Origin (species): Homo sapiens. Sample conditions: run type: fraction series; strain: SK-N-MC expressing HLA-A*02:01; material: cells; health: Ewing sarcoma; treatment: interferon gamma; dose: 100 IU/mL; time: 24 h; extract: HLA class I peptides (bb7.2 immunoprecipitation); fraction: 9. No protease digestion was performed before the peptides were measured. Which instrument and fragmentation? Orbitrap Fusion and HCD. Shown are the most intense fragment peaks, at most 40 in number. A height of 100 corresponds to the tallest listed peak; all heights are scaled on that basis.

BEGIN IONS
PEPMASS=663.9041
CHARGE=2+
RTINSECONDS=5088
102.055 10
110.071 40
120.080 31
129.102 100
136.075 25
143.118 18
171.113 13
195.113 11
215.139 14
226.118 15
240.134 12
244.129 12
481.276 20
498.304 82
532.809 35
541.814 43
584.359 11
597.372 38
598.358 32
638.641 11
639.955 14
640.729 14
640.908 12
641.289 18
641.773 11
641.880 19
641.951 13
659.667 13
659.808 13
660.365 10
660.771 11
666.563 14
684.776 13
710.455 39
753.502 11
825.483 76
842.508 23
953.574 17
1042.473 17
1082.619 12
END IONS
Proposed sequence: RIIDVIDKELI
Estimated confidence: high, 99%
Modifications: none
Calculated mass: 1325.7919 Da
Error: +1.4 ppm
Explained intensity: 44%
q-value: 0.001
Order not fixed by the main ion series: R1-D4
Matched peaks:
ion	m/z
b4	498.304
b5	597.372
b6	710.455
b7	825.483
b8	953.574
b9	1082.619
b9++	541.814
b10++	598.358
b4-NH3	481.276
b9-H2O++	532.809
internal-DK	244.129
imm E	102.055